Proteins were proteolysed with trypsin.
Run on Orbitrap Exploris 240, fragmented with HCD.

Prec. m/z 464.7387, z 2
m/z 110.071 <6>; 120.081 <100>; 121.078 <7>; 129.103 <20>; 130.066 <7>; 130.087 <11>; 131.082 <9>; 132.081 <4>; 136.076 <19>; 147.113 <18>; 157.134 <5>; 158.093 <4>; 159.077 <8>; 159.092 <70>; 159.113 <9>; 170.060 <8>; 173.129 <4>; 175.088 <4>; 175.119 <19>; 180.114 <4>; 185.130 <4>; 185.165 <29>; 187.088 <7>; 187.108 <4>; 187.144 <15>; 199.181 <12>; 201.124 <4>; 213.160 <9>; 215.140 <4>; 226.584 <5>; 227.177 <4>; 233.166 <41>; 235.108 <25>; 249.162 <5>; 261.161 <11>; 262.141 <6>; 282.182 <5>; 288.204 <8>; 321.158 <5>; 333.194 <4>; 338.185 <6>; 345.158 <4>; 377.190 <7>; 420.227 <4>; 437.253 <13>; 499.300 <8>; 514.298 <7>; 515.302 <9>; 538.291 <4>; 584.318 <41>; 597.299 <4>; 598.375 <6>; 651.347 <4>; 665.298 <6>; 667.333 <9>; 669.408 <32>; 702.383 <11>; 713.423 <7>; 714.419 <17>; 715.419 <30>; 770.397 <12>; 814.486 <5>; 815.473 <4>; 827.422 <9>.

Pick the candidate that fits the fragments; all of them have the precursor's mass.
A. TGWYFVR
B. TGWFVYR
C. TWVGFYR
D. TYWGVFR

Best fit: B
Matched fragment ions of the b and y series: 6 for A, 8 for B, 3 for C and 2 for D.

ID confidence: 99%
Peak identities:
* 120.08 = immonium F
* 131.08 = a2
* 136.08 = immonium Y
* 158.09 = y1-NH3
* 159.08 = b2
* 159.09 = immonium W
* 175.12 = y1
* 321.16 = y2-NH3
* 338.19 = y2
* 345.16 = b3
* 377.19 = y5-NH3++
* 420.23 = y3-NH3
* 437.25 = y3
* 584.32 = y4
* 770.40 = y5
* 827.42 = y6